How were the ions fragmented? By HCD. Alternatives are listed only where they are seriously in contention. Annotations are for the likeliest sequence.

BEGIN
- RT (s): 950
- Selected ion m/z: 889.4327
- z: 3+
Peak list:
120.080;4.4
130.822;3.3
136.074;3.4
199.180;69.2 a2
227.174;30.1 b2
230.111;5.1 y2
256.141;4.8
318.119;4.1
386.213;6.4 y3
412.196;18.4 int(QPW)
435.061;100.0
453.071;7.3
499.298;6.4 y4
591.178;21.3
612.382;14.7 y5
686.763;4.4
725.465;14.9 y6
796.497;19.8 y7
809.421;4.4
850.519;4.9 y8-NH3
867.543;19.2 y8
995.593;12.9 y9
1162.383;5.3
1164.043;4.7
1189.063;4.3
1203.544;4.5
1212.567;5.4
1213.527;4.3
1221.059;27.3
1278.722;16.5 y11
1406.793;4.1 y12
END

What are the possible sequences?
IINGSDC[+57.0215]DM[+15.9949]HTQPWQAALLLRPN
Confidence in the match: confident, 99%

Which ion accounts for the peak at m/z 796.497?
m/z 796.497 is due to y7, that is, the last 7 residues (ALLLRPN), charge 1+.

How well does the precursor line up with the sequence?
The computed m/z is 889.4320; the error is therefore +0.8 ppm.

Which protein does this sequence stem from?
Kallikrein-5 (KLK5, Q9Y337), residues 67 to 89.

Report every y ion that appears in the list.
y2, y3, y4, y5, y6, y7, y8, y9, y11 and y12.